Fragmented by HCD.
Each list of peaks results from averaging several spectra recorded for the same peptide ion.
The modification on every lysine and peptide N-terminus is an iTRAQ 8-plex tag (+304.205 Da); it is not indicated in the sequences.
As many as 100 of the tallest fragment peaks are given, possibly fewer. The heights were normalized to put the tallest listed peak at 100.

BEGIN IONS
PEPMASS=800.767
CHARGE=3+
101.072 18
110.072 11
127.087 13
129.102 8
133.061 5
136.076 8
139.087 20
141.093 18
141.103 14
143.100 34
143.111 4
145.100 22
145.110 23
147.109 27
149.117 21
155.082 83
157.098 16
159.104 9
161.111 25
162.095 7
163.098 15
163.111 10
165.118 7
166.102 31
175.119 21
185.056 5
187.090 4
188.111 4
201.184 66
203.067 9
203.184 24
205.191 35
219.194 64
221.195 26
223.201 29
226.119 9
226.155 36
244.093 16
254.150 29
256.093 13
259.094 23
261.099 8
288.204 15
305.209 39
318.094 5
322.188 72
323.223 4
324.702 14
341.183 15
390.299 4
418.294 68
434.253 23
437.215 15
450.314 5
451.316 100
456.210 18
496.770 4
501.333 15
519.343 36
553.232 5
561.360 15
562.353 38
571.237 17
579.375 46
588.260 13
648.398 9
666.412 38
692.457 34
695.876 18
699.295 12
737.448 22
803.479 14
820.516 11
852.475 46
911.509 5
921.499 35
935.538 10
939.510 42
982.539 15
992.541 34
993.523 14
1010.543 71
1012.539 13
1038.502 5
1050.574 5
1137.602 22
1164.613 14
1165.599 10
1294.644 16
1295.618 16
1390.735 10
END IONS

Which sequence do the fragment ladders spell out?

Precursor record: m/z 800.767 | charge 3+ | neutral mass 2399.279 Da.

y ladder (C-terminus first), start = water + proton (19.018):
y1 451.316: +432.298 = K(+304.21)
y2 579.375: +128.059 = Q
y3 692.457: +113.082 = L/I
y4 820.516: +128.059 = Q
y5 935.538: +115.022 = D
y6 1050.574: +115.036 = D
y7 1137.602: +87.028 = S
y 1390.735: +253.133 = a gap, not read here
From the end of the y ladder to the whole peptide (MH+): 1009.55 = a gap, not read here

b ladder (N-terminus first), start = proton (1.007):
b1 418.294: +417.287 = L/I with the terminal +304.21
b2 519.343: +101.049 = T
b3 666.412: +147.069 = F
b4 737.448: +71.036 = A
b5 852.475: +115.027 = D
b6 939.510: +87.035 = S
b7 1010.543: +71.033 = A
b9 1164.613: +154.070 = a gap consistent with G + P

From b 1164.613, y 1137.602 and the neutral mass: 99.08 = V

Putting the steps together: LTFADSA[154.070 Da]VSDDQLQK. This is not a full sequence. L = Leu or Ile.

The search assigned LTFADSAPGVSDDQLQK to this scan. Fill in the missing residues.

154.070: PG, 154.074 by calculation
Whole peptide: calculated 2399.279 Da, measured 2399.279.

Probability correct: 99%
Interpreted peaks:
451.32	y1 +K
579.38	y2 +Q
692.46	y3 +L
820.52	y4 +Q
935.54	y5 +D
1050.57	y6 +D
1137.60	y7 +S
1390.74	y10 +PGV
695.88	y10^2
418.29	b1 +L
519.34	b2 +T
666.41	b3 +F
737.45	b4 +A
852.48	b5 +D
939.51	b6 +S
1010.54	b7 +A
1164.61	b9 +PG
561.36	y2-H2O
562.35	y2-NH3
501.33	b2-H2O
648.40	b3-H2O
921.50	b6-H2O
992.54	b7-H2O
390.30	a1
911.51	a6
982.54	a7
226.12	int APG
254.15	int PGV
318.09	int SDD
341.18	int PGVS
456.21	int PGVSD
571.24	int PGVSDD
101.07	imm(Q)
305.21	tag ion
1165.60	b9 iso1